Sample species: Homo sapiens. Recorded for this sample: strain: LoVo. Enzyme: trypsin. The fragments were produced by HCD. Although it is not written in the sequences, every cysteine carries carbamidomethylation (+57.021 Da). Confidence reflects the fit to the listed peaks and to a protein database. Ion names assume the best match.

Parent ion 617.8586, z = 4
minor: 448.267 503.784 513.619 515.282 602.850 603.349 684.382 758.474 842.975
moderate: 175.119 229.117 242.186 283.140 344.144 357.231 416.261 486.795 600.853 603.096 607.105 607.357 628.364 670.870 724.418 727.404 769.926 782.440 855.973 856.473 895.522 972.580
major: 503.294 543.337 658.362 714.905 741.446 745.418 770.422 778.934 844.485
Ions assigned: 175.119 -> y1 +R, 416.261 -> y3 +QL, 503.294 -> y4 +S, 745.418 -> y6 +EL, 844.485 -> y7 +V, 972.580 -> y8 +K, 486.795 -> y8(2+), 543.337 -> y9(2+) +L, 600.853 -> y10(2+) +D, 658.362 -> y11(2+) +D, 714.905 -> y12(2+) +L, 778.934 -> y13(2+) +Q, 842.975 -> y14(2+) +K, 727.404 -> y6-H2O, 769.926 -> y13-H2O(2+), 770.422 -> y13-NH3(2+), 895.522 -> b7-NH3, 448.267 -> b7-NH3(2+), 229.117 -> internal-LD, 242.186 -> internal-LK, 344.144 -> internal-LDD
Leading candidate: (carb)-KKEELLKQLDDLKVELSQLR
How sure: good
Could also be: KKEELLK(carb)QLDDLKVELSQLR (speculative)
The peaks do not settle the modification site.
Chemical formula: C108H190N30O35
Error: +1.7 ppm
Share of listed intensity explained: 69%
Bond coverage: 12 of 19
Protein: Large ribosomal subunit protein uL29 (RPL35, P42766)
Organism: Homo sapiens
Observed mass: 2467.405 Da